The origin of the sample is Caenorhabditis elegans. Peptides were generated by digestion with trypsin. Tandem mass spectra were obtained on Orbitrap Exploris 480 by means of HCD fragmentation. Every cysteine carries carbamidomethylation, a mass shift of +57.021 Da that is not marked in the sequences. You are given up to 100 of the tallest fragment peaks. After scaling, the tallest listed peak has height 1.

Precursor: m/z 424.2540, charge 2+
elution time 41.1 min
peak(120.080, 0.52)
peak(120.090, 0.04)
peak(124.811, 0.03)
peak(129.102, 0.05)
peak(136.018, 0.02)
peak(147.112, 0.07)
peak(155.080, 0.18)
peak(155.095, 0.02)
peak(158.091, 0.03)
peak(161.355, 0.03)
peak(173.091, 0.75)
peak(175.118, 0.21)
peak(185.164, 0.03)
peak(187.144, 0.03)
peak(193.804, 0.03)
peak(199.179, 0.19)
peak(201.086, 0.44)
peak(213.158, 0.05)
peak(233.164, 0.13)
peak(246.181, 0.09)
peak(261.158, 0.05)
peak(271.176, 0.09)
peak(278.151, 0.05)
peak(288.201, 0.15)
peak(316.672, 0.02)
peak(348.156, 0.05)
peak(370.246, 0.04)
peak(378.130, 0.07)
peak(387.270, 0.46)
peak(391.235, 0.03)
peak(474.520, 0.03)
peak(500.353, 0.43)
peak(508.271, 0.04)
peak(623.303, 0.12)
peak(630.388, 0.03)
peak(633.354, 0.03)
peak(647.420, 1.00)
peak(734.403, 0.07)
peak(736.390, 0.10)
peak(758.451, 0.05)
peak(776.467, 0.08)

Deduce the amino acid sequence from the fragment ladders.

The neutral mass calculated from the precursor m/z 424.2540 and charge 2+ is 846.493 Da.

Reading from the C-terminal end, the y series starts at water plus a proton (19.018):
y1 175.118: +156.100 = R
y2 288.201: +113.083 = L/I
y3 387.270: +99.069 = V
y4 500.353: +113.083 = L/I
y5 647.420: +147.067 = F
y6 776.467: +129.047 = E
Last y ion to whole peptide (MH+): 71.03 = A

b-ion ladder, read starting at the N-terminus, from a single proton (1.007):
b2 201.086: +200.079 = a gap (could be A + E, in either order)
b3 348.156: +147.070 = F

AEFLVIR, calculated mass 846.496 Da, is the peptide that was matched. The ladders do not distinguish L from I.

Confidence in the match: 0.99
Marked peaks:
647.42 → y5
173.09 → a2
120.08 → immonium F
387.27 → y3
201.09 → b2
500.35 → y4
175.12 → y1
288.20 → y2
233.16 → int(FL-CO)
271.18 → y2-NH3
776.47 → y6
348.16 → b3
758.45 → y6-H2O
261.16 → int(FL)
213.16 → int(LV)
370.25 → y3-NH3
185.16 → int(LV-CO)
630.39 → y5-NH3
158.09 → y1-NH3